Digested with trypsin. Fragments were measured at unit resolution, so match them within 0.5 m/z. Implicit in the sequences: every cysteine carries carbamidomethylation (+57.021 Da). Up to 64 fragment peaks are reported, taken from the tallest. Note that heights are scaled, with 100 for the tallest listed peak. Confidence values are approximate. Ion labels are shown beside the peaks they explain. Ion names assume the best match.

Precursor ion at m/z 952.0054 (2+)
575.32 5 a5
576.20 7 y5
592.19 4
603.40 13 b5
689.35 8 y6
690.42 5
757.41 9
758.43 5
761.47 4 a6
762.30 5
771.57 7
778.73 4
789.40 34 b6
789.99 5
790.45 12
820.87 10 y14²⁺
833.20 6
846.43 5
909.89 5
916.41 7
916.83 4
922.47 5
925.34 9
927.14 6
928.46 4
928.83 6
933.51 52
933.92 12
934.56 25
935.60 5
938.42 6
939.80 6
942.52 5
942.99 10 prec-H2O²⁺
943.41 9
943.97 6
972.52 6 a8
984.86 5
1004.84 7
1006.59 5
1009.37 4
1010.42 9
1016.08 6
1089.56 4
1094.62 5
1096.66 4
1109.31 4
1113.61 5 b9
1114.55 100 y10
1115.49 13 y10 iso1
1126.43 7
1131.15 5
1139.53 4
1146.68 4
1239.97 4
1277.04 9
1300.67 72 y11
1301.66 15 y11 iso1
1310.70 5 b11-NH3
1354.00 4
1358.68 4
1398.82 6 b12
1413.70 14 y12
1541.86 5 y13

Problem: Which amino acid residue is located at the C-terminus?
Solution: Arginine (R).

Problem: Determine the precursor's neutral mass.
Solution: 1901.996 Da; that is (m/z − 1.00728) times 2.

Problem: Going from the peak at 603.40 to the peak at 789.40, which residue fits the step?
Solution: Observed 186.00, residue mass 186.08, matched to tryptophan (W).

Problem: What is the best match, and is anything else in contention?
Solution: VYVQIWPNLTIADQSR, 99%

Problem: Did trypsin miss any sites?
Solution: None were missed.